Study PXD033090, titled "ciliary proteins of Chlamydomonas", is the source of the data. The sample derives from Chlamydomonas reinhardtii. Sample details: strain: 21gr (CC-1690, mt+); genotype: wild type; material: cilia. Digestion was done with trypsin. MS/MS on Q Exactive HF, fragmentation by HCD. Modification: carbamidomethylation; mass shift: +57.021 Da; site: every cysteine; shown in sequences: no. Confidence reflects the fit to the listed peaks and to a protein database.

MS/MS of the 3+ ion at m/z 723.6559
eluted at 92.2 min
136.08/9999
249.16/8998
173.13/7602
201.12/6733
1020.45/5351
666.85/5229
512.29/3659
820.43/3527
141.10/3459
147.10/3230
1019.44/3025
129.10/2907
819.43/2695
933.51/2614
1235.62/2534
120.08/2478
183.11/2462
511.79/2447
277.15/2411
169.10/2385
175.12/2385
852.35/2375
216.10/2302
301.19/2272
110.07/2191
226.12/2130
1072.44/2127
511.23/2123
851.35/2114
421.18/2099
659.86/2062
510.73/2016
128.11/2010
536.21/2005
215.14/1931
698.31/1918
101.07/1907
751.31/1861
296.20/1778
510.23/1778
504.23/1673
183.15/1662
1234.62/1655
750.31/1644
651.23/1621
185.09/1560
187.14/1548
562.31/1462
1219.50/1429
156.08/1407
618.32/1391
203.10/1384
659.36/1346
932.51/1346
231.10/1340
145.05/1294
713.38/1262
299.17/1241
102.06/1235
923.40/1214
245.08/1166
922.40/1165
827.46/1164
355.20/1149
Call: YITEDQSLFGAMDGHGPHGH [70%]
Measured neutral mass: 2167.946 Da
Fragment matches: imm. Y 136.08, a2 249.16, imm. F 120.08, b2 277.15, imm. H 110.07, y11 1072.44, y7 698.31, imm. Q 101.07, y5 504.23, y12 1219.50, y1 156.08, imm. E 102.06